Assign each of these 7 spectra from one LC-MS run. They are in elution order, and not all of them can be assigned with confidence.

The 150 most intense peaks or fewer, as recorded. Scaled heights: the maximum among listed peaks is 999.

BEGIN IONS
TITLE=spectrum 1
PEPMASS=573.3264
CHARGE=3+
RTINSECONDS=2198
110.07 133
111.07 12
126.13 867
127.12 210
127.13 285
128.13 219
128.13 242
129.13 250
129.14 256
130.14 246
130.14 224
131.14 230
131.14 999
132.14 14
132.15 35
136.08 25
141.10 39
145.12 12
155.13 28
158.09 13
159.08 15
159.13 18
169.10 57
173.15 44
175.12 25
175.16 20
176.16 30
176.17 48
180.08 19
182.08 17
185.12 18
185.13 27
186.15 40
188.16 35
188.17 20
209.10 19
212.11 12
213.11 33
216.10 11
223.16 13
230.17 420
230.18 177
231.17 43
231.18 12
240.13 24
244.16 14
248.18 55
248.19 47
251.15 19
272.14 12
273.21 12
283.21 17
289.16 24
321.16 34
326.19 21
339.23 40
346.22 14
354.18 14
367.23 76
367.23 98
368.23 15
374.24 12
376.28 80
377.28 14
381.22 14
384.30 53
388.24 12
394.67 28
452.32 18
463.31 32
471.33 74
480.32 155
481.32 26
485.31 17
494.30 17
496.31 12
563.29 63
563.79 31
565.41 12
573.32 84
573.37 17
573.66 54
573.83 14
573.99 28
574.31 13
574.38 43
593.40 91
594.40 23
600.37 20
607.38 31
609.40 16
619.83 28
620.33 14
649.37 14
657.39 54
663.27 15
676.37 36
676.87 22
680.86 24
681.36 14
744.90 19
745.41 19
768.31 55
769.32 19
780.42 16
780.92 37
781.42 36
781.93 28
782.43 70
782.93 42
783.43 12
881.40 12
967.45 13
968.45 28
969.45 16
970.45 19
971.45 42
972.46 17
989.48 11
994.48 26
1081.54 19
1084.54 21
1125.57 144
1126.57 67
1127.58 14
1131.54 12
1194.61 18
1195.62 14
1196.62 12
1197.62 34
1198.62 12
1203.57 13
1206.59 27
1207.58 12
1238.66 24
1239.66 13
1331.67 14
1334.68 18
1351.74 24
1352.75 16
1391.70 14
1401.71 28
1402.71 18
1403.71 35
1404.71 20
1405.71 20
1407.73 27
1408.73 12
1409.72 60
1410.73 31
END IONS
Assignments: nothing assigned
Proposed peptide: not identified

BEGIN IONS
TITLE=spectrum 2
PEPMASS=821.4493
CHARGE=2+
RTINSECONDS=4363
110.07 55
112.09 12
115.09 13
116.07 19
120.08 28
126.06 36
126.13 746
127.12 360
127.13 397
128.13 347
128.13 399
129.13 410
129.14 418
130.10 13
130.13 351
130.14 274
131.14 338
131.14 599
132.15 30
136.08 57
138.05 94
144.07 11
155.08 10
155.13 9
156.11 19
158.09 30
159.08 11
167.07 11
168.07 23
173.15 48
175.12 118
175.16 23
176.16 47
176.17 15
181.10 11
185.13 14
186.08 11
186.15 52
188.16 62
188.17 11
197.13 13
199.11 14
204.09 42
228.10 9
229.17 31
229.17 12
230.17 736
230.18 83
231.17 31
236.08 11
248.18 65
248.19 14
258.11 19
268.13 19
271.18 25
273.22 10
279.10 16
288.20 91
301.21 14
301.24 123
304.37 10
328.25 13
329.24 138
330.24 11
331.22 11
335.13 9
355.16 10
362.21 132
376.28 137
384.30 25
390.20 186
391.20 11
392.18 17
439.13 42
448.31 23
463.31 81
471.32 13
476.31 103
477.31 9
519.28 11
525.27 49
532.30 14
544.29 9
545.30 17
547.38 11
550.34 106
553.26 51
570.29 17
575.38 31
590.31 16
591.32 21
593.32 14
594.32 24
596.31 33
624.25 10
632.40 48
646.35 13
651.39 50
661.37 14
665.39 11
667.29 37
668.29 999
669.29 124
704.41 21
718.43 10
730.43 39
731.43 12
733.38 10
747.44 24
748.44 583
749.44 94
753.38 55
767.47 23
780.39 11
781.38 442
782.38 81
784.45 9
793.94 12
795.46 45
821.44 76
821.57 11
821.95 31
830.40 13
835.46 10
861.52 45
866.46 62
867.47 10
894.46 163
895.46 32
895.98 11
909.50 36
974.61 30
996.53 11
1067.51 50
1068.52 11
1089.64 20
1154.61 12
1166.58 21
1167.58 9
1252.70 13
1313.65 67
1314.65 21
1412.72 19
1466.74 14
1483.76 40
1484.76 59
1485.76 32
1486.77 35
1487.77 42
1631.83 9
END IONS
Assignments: tag reporter at 126.13 | tag reporter at 127.12 | tag reporter at 127.13 | tag reporter at 128.13 | tag reporter at 128.13 | tag reporter at 129.13 | tag reporter at 129.14 | tag reporter at 130.13 | tag reporter at 130.14 | tag reporter at 131.14 | tag reporter at 131.14 | tag reporter isotope at 132.15 | Imm-Y at 136.08 | internal-PT-H2O at 181.10 | internal-PT at 199.11 | tag ion at 230.17 | tag ion isotope at 231.17 | internal-YD at 279.10 | a1 at 362.21 | y1 at 376.28 | b1 at 390.20 | b1 isotope at 391.20 | internal-YDL at 392.18 | y2 at 463.31 | a2 at 525.27 | y3 at 550.34 | b2 at 553.26 | y4 at 651.39 | b3 at 668.29 | b3 isotope at 669.29 | y5-H2O at 730.43 | y5-H2O isotope at 731.43 | y5 at 748.44 | y5 isotope at 749.44 | a4 at 753.38 | b4 at 781.38 | b4 isotope at 782.38 | p 2+ at 821.44 | p 2+ isotope at 821.95 | y6 at 861.52 | a5 at 866.46 | a5 isotope at 867.47 | b5 at 894.46 | b5 isotope at 895.46 | y7 at 974.61 | y8 at 1089.64 | y9 at 1252.70
Proposed peptide: (tmt)-C(cam)YDLIPTSSK(tmt), near certain
Matched intensity: 77%
Bonds covered: 9 of 9
From protein: 5'-AMP-activated protein kinase subunit gamma-1 (PRKAG1, P54619)

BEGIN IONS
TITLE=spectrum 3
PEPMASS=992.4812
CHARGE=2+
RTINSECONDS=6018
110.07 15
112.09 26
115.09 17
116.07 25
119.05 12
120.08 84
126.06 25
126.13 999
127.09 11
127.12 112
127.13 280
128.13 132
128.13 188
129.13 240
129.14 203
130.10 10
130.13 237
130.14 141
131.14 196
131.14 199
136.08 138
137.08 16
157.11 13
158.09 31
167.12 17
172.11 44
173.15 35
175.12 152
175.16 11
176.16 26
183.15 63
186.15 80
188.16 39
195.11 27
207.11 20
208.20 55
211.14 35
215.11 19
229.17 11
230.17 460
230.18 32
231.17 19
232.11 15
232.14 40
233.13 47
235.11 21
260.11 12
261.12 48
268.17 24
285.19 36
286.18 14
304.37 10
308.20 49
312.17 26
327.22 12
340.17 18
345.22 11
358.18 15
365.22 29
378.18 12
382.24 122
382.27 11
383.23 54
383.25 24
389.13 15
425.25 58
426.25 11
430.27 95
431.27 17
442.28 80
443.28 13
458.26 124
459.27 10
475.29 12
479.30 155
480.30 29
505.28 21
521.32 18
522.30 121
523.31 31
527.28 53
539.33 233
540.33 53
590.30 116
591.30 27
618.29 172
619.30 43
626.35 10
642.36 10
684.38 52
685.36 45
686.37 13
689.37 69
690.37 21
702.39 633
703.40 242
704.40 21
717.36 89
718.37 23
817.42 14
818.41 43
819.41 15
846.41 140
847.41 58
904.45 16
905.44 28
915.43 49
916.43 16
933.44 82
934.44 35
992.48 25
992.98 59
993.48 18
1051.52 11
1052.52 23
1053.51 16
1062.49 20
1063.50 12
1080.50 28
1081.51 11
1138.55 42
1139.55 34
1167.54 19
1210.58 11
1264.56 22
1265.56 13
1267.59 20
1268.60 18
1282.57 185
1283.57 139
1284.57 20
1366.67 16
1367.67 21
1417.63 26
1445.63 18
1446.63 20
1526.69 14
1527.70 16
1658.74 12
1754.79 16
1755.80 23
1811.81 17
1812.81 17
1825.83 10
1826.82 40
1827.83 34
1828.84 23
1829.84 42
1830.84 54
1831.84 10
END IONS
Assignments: Imm-R-NH3 at 112.09 | Imm-F at 120.08 | tag reporter at 126.13 | tag reporter at 127.12 | tag reporter at 127.13 | tag reporter at 128.13 | tag reporter at 128.13 | tag reporter at 129.13 | tag reporter at 129.14 | tag reporter at 130.13 | tag reporter at 130.14 | tag reporter at 131.14 | tag reporter at 131.14 | Imm-Y at 136.08 | Imm-Y isotope at 137.08 | y1-H2O at 157.11 | y1-NH3 at 158.09 | internal-PP-CO at 167.12 | y1 at 175.12 | internal-PL-CO at 183.15 | internal-PP at 195.11 | internal-SF-CO at 207.11 | internal-PL at 211.14 | y2-NH3 at 215.11 | tag ion at 230.17 | tag ion isotope at 231.17 | internal-C(cam)V-CO at 232.11 | y2 at 232.14 | internal-YP-CO at 233.13 | internal-SF at 235.11 | internal-C(cam)V at 260.11 | internal-YP at 261.12 | internal-PLG at 268.17 | internal-PPL at 308.20 | b1 at 327.22 | y3 at 345.22 | internal-YPP at 358.18 | internal-PPLG at 365.22 | y4-NH3 at 425.25 | y4-NH3 isotope at 426.25 | a2 at 430.27 | a2 isotope at 431.27 | y4 at 442.28 | y4 isotope at 443.28 | b2 at 458.26 | b2 isotope at 459.27 | y5-NH3 at 522.30 | y5-NH3 isotope at 523.31 | y5 at 539.33 | y5 isotope at 540.33 | a3 at 590.30 | a3 isotope at 591.30 | b3 at 618.29 | b3 isotope at 619.30 | y6-NH3 at 685.36 | y6-NH3 isotope at 686.37 | a4 at 689.37 | a4 isotope at 690.37 | y6 at 702.39 | y6 isotope at 703.40 | y6 2nd isotope at 704.40 | b4 at 717.36 | b4 isotope at 718.37 | y7 at 817.42 | a5 at 818.41 | a5 isotope at 819.41 | b5 at 846.41 | b5 isotope at 847.41 | y8 at 904.45 | a6 at 905.44 | b6-H2O at 915.43 | b6-H2O isotope at 916.43 | b6 at 933.44 | b6 isotope at 934.44 | p 2+ at 992.48 | p 2+ isotope at 992.98 | p 2+ 2nd isotope at 993.48 | y9 at 1051.52 | a7 at 1052.52 | a7 isotope at 1053.51 | b7-H2O at 1062.49 | b7-H2O isotope at 1063.50 | b7 at 1080.50 | b7 isotope at 1081.51 | y10 at 1138.55 | y10 isotope at 1139.55 | b8 at 1167.54 | b9-H2O at 1264.56 | b9-H2O isotope at 1265.56 | y11 at 1267.59 | y11 isotope at 1268.60 | b9 at 1282.57 | b9 isotope at 1283.57 | b9 2nd isotope at 1284.57 | y12 at 1366.67 | y12 isotope at 1367.67 | a10 at 1417.63 | b10 at 1445.63 | b10 isotope at 1446.63 | y13 at 1526.69 | y13 isotope at 1527.70
Proposed peptide: (tmt)-PMC(cam)VESFSDYPPLGR, near certain
Matched intensity: 85%
Bonds covered: 14 of 14

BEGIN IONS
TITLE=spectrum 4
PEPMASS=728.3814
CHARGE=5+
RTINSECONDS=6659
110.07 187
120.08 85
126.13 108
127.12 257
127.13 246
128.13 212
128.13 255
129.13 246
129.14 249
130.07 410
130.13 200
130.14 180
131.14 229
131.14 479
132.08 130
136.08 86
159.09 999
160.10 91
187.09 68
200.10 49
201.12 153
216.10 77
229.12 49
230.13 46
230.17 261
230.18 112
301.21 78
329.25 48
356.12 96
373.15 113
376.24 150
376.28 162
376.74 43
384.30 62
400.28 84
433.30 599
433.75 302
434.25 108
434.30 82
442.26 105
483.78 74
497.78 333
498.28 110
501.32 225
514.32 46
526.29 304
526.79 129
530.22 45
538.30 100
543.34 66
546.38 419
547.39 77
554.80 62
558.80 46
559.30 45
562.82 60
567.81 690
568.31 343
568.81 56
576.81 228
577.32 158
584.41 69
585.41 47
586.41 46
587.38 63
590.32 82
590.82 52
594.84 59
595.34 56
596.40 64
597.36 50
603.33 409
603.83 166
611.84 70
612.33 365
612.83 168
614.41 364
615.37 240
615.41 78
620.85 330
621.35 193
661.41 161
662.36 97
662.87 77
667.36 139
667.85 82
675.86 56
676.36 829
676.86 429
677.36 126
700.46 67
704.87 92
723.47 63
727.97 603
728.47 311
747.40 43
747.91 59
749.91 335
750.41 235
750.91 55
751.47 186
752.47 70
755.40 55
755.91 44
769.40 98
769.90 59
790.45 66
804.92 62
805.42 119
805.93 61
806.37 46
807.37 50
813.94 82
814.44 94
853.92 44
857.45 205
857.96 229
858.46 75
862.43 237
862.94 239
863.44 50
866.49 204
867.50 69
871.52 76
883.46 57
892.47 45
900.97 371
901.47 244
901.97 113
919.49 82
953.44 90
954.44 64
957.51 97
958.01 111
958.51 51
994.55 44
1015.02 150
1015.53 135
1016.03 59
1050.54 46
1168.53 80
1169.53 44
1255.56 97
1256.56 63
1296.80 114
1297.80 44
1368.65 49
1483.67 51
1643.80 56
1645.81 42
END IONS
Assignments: Imm-H at 110.07 | Imm-F at 120.08 | tag reporter at 126.13 | tag reporter at 127.12 | tag reporter at 127.13 | tag reporter at 128.13 | tag reporter at 128.13 | tag reporter at 129.13 | tag reporter at 129.14 | tag reporter at 130.13 | tag reporter at 130.14 | tag reporter at 131.14 | tag reporter at 131.14 | Imm-Y at 136.08 | Imm-W at 159.09 | Imm-W isotope at 160.10 | internal-AQ at 200.10 | internal-VT at 201.12 | internal-SQ at 216.10 | internal-DL at 229.12 | tag ion at 230.17 | b1 at 301.21 | internal-WAD at 373.15 | b5 2+ at 376.24 | y1 at 376.28 | b5 2+ isotope at 376.74 | b2 at 400.28 | y2 at 433.30 | b6 2+ at 433.75 | b6 2+ isotope at 434.25 | y2 isotope at 434.30 | b7 2+ at 497.78 | b7 2+ isotope at 498.28 | b3 at 501.32 | b8 2+ at 526.29 | b8 2+ isotope at 526.79 | internal-REED at 530.22 | y7 2+ at 538.30 | y3 at 546.38 | y3 isotope at 547.39 | b9-H2O 2+ at 567.81 | b9-H2O 2+ isotope at 568.31 | b9-H2O 2+ 2nd isotope at 568.81 | b9 2+ at 576.81 | b9 2+ isotope at 577.32 | a4 at 586.41 | y8 2+ at 594.84 | y8 2+ isotope at 595.34 | b4-H2O at 596.40 | b10-H2O 2+ at 603.33 | b10-H2O 2+ isotope at 603.83 | b10 2+ at 612.33 | b10 2+ isotope at 612.83 | b4 at 614.41 | b4 isotope at 615.41 | y4 at 661.41 | b11-H2O 2+ at 667.36 | b11-H2O 2+ isotope at 667.85 | b11 2+ at 676.36 | b11 2+ isotope at 676.86 | b11 2+ 2nd isotope at 677.36 | a5 at 723.47 | y10 2+ at 749.91 | y10 2+ isotope at 750.41 | y10 2+ 2nd isotope at 750.91 | b5 at 751.47 | b5 isotope at 752.47 | b12 2+ at 769.40 | b12 2+ isotope at 769.90 | y5 at 790.45 | b13 2+ at 804.92 | b13 2+ isotope at 805.42 | b13 2+ 2nd isotope at 805.93 | y11 2+ at 813.94 | y11 2+ isotope at 814.44 | b14-NH3 2+ at 853.92 | y12 2+ at 857.45 | y12 2+ isotope at 857.96 | y12 2+ 2nd isotope at 858.46 | b14 2+ at 862.43 | b14 2+ isotope at 862.94 | b14 2+ 2nd isotope at 863.44 | b6 at 866.49 | b6 isotope at 867.50 | y13 2+ at 900.97 | y13 2+ isotope at 901.47 | y13 2+ 2nd isotope at 901.97 | y6 at 919.49 | y14 2+ at 957.51 | y14 2+ isotope at 958.01 | y14 2+ 2nd isotope at 958.51 | b7 at 994.55 | y15 2+ at 1015.02 | y15 2+ isotope at 1015.53 | y15 2+ 2nd isotope at 1016.03 | y16 2+ at 1050.54
Proposed peptide: (tmt)-AVTLHDQGTAQWADLSSQFYLREEDIGK(tmt) isolated at M+1, near certain
Matched intensity: 77%
Bonds covered: 26 of 27
From protein: Ubiquitin-like modifier-activating enzyme 1 (UBA1, P22314)

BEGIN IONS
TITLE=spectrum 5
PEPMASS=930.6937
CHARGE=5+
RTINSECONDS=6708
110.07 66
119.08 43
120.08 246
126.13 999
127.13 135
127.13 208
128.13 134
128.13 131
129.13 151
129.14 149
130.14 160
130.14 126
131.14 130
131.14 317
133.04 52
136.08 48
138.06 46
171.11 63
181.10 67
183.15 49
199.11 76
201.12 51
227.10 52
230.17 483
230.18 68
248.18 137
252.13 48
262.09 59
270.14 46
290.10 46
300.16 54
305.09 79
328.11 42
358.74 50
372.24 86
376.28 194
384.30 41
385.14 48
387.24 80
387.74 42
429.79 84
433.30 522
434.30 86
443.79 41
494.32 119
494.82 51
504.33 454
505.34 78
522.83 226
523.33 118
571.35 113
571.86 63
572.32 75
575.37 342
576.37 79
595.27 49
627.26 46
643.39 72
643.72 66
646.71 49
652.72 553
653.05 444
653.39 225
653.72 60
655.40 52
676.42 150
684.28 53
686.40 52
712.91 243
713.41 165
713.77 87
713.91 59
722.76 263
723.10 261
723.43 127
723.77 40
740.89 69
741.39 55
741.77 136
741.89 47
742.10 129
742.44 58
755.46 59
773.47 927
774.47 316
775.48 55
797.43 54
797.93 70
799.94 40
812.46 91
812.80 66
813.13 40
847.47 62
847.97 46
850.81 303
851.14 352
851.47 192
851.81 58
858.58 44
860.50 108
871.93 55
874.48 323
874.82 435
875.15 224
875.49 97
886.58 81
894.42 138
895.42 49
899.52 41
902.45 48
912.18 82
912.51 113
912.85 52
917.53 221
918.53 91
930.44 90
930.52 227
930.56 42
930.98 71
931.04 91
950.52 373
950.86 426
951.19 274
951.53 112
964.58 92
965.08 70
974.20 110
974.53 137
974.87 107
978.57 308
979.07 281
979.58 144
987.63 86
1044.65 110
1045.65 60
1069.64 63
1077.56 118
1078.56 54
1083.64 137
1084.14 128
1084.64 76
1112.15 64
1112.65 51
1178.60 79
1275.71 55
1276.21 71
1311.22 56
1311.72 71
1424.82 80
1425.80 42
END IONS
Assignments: Imm-F at 120.08 | tag reporter at 126.13 | tag reporter at 127.13 | tag reporter at 127.13 | tag reporter at 128.13 | tag reporter at 128.13 | tag reporter at 129.13 | tag reporter at 129.14 | tag reporter at 130.14 | tag reporter at 130.14 | tag reporter at 131.14 | tag reporter at 131.14 | Imm-C(cam) at 133.04 | internal-GI at 171.11 | internal-PT-H2O at 181.10 | internal-PT at 199.11 | internal-LS at 201.12 | tag ion at 230.17 | internal-GPP at 252.13 | internal-TC(cam) at 262.09 | internal-PTA at 270.14 | internal-DSS at 290.10 | internal-EGI at 300.16 | internal-C(cam)GS at 305.09 | internal-PDD at 328.11 | b2 2+ at 358.74 | y1 at 376.28 | internal-GPDD at 385.14 | y6 2+ at 387.24 | y6 2+ isotope at 387.74 | y2 at 433.30 | y2 isotope at 434.30 | b4 2+ at 443.79 | b5 2+ at 494.32 | b5 2+ isotope at 494.82 | y3 at 504.33 | y3 isotope at 505.34 | b6 2+ at 522.83 | b6 2+ isotope at 523.33 | b7 2+ at 571.35 | b7 2+ isotope at 571.86 | y4 at 575.37 | y4 isotope at 576.37 | internal-PIGPDD at 595.27 | internal-PDDAID at 627.26 | b13 3+ at 652.72 | b13 3+ isotope at 653.05 | b13 3+ 2nd isotope at 653.39 | b13 3+ 3rd isotope at 653.72 | b9 2+ at 655.40 | y5 at 676.42 | b10 2+ at 712.91 | b10 2+ isotope at 713.41 | b10 2+ 2nd isotope at 713.91 | b15 3+ at 722.76 | b15 3+ isotope at 723.10 | b15 3+ 2nd isotope at 723.43 | b15 3+ 3rd isotope at 723.77 | b16 3+ at 741.77 | b16 3+ isotope at 742.10 | b16 3+ 2nd isotope at 742.44 | y6-H2O at 755.46 | y6 at 773.47 | y6 isotope at 774.47 | y6 2nd isotope at 775.48 | b12 2+ at 799.94 | b18 3+ at 812.46 | b18 3+ isotope at 812.80 | b18 3+ 2nd isotope at 813.13 | b19 3+ at 850.81 | b19 3+ isotope at 851.14 | b19 3+ 2nd isotope at 851.47 | b19 3+ 3rd isotope at 851.81 | a4 at 858.58 | y7 at 860.50 | b20 3+ at 874.48 | b20 3+ isotope at 874.82 | b20 3+ 2nd isotope at 875.15 | b20 3+ 3rd isotope at 875.49 | b4 at 886.58 | y8-H2O at 899.52 | b21 3+ at 912.18 | b21 3+ isotope at 912.51 | b21 3+ 2nd isotope at 912.85 | y8 at 917.53 | y8 isotope at 918.53 | b22 3+ at 950.52 | b22 3+ isotope at 950.86 | b22 3+ 2nd isotope at 951.19 | b22 3+ 3rd isotope at 951.53 | b23 3+ at 974.20 | b23 3+ isotope at 974.53 | b23 3+ 2nd isotope at 974.87 | b13 2+ at 978.57 | b13 2+ isotope at 979.07 | b13 2+ 2nd isotope at 979.58 | b5 at 987.63 | b6 at 1044.65 | b6 isotope at 1045.65 | y9 at 1077.56 | y9 isotope at 1078.56 | b15 2+ at 1083.64 | b15 2+ isotope at 1084.14 | b15 2+ 2nd isotope at 1084.64 | b16 2+ at 1112.15 | b16 2+ isotope at 1112.65 | y10 at 1178.60 | b19 2+ at 1275.71 | b19 2+ isotope at 1276.21 | b20 2+ at 1311.22 | b20 2+ isotope at 1311.72 | b10 at 1424.82
Proposed peptide: (tmt)-K(tmt)EGITGPPADSSK(tmt)PIGPDDAIDALSSDFTC(cam)GSPTAAGK(tmt) isolated at M+2, near certain
Matched intensity: 87%
Bonds covered: 27 of 37
From protein: Calpastatin (CAST, P20810)

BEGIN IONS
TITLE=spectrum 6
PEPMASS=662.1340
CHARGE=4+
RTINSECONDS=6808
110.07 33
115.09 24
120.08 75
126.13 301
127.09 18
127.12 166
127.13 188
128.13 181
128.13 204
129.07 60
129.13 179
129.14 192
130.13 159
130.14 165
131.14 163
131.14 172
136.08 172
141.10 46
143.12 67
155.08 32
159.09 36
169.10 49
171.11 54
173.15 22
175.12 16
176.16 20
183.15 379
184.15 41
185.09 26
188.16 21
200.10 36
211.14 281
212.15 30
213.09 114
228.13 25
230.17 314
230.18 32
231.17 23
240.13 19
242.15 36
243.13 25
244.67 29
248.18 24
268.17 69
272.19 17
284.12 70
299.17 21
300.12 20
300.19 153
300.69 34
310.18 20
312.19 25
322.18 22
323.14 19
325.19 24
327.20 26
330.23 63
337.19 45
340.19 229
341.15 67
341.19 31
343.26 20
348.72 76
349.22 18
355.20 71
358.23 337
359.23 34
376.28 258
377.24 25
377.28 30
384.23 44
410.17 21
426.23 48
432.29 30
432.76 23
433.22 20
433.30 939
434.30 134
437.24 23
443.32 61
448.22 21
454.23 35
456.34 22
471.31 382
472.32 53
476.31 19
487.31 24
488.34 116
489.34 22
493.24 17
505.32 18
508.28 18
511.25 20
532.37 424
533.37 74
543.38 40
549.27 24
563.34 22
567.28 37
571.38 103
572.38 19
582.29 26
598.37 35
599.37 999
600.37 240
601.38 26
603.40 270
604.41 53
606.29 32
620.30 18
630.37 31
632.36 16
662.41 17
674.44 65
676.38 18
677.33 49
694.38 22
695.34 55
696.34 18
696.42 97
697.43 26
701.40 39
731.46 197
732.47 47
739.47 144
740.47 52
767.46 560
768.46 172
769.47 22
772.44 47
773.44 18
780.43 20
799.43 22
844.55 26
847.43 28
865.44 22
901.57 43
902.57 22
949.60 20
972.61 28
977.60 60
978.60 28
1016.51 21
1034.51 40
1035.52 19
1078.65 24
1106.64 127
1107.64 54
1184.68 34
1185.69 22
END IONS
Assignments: tag reporter at 126.13 | tag reporter at 127.12 | tag reporter at 127.13 | tag reporter at 128.13 | tag reporter at 128.13 | internal-AG at 129.07 | tag reporter at 129.13 | tag reporter at 129.14 | tag reporter at 130.13 | tag reporter at 130.14 | tag reporter at 131.14 | tag reporter at 131.14 | internal-PA-CO at 141.10 | internal-LG-CO at 143.12 | internal-PA at 169.10 | internal-LG at 171.11 | internal-PL-CO at 183.15 | internal-PL-CO isotope at 184.15 | internal-SP at 185.09 | internal-GAA at 200.10 | internal-PL at 211.14 | internal-PL isotope at 212.15 | internal-PD at 213.09 | internal-GLG at 228.13 | tag ion at 230.17 | tag ion isotope at 231.17 | internal-LQ at 242.15 | internal-LE at 243.13 | internal-PLG at 268.17 | internal-PDA at 284.12 | internal-AGLG at 299.17 | internal-SPD at 300.12 | internal-PLE-H2O at 322.18 | a1 at 330.23 | internal-PLE at 340.19 | internal-PDAG at 341.15 | internal-PLE isotope at 341.19 | internal-PLGS at 355.20 | b1 at 358.23 | b1 isotope at 359.23 | y1 at 376.28 | y1 isotope at 377.28 | y2 at 433.30 | y2 isotope at 434.30 | internal-PLEP at 437.24 | a2 at 443.32 | internal-PDAGL at 454.23 | b2 at 471.31 | b2 isotope at 472.32 | internal-PAPLE at 508.28 | internal-PDAGLG at 511.25 | y3 at 532.37 | y3 isotope at 533.37 | internal-PLGSPD at 567.28 | a3 at 571.38 | a3 isotope at 572.38 | b3 at 599.37 | b3 isotope at 600.37 | b3 2nd isotope at 601.38 | y4 at 603.40 | y4 isotope at 604.41 | y5 at 674.44 | b4 at 696.42 | b4 isotope at 697.43 | y6 at 731.46 | y6 isotope at 732.47 | a5 at 739.47 | a5 isotope at 740.47 | b5 at 767.46 | b5 isotope at 768.46 | b5 2nd isotope at 769.47 | y7 at 844.55 | y8 at 901.57 | y8 isotope at 902.57 | a7 at 949.60 | y9 at 972.61 | b7 at 977.60 | b7 isotope at 978.60 | a8 at 1078.65 | b8 at 1106.64 | b8 isotope at 1107.64 | y11 at 1184.68 | y11 isotope at 1185.69
Proposed peptide: (tmt)-QLQPAPLEPLGSPDAGLGAAVGK(tmt) isolated at M+1, near certain
Matched intensity: 83%
Bonds covered: 17 of 22
From protein: Sorting nexin-4 (SNX4, O95219)

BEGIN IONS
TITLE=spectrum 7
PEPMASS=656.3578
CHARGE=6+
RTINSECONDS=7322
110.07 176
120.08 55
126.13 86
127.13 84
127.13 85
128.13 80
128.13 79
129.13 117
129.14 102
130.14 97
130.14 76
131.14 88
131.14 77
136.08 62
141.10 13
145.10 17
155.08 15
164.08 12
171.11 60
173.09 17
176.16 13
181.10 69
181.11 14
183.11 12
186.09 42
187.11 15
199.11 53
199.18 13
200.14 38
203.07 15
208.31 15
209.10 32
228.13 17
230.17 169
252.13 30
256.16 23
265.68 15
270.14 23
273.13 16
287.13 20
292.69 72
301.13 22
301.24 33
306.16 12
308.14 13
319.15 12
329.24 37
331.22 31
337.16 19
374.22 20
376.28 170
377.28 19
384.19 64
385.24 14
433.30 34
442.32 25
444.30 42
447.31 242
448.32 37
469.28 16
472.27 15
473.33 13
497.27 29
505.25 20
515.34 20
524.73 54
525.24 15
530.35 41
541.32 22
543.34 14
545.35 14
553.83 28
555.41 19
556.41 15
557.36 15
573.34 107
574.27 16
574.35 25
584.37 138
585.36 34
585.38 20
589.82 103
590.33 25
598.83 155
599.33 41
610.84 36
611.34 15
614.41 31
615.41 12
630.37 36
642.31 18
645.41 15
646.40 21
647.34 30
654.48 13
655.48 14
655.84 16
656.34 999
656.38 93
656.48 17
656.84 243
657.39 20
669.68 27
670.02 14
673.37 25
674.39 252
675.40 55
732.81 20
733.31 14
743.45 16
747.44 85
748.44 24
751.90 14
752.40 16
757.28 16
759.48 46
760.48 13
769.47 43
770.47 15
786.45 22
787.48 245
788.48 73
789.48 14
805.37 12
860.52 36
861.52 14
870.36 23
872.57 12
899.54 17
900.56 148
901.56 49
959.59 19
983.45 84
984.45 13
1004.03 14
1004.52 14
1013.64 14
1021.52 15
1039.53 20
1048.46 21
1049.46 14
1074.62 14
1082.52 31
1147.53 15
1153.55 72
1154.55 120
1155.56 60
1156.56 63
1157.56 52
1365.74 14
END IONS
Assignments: Imm-H at 110.07 | tag reporter at 126.13 | tag reporter at 127.13 | tag reporter at 127.13 | tag reporter at 128.13 | tag reporter at 128.13 | tag reporter at 129.13 | tag reporter at 129.14 | tag reporter at 130.14 | tag reporter at 130.14 | tag reporter at 131.14 | tag reporter at 131.14 | Imm-Y at 136.08 | internal-TA-CO at 145.10 | internal-TA-H2O at 155.08 | internal-PT-CO at 171.11 | internal-TA at 173.09 | internal-PT-H2O at 181.10 | internal-AH-CO at 181.11 | internal-AN at 186.09 | internal-PT at 199.11 | internal-NI-CO at 200.14 | internal-SD at 203.07 | internal-AH at 209.10 | internal-NI at 228.13 | tag ion at 230.17 | internal-PTA-H2O at 252.13 | internal-PTA at 270.14 | internal-HY-CO at 273.13 | internal-TAN at 287.13 | y3 2+ at 292.69 | internal-HY at 301.13 | internal-PAH at 306.16 | b1 at 331.22 | internal-HAQ at 337.16 | y4 2+ at 374.22 | y1 at 376.28 | y1 isotope at 377.28 | internal-PTAN at 384.19 | b2 at 444.30 | y2 at 447.31 | y2 isotope at 448.32 | internal-PTANI at 497.27 | internal-PAHAQ at 505.25 | a3 at 545.35 | b3 at 573.34 | b3 isotope at 574.35 | y3 at 584.37 | y3 isotope at 585.38 | internal-PAHAQH at 642.31 | a4 at 646.40 | y15 3+ at 669.68 | y15 3+ isotope at 670.02 | b4 at 674.39 | b4 isotope at 675.40 | y4 at 747.44 | y4 isotope at 748.44 | y10 2+ at 751.90 | y10 2+ isotope at 752.40 | a5 at 759.48 | a5 isotope at 760.48 | b5-H2O at 769.47 | b5-H2O isotope at 770.47 | b5 at 787.48 | b5 isotope at 788.48 | b5 2nd isotope at 789.48 | y5 at 860.52 | y5 isotope at 861.52 | a6 at 872.57 | b6 at 900.56 | b6 isotope at 901.56 | y6 at 959.59 | y15 2+ at 1004.03 | y15 2+ isotope at 1004.52 | b7 at 1013.64 | y7 at 1074.62 | y9 at 1365.74
Proposed peptide: (tmt)-TLETLLLPTANISDVDPAHAQHYQDVLYHAK(tmt) isolated at M+1, near certain
Matched intensity: 56%
Bonds covered: 17 of 30
From protein: Ras GTPase-activating-like protein IQGAP2 (IQGAP2, Q13576)

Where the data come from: Organism of origin: Homo sapiens. Recorded for this sample: run type: fraction series; material: cells; fraction: 5. Peptides were produced with trypsin as the protease. Tandem mass spectra were obtained on Q Exactive HF by means of HCD fragmentation.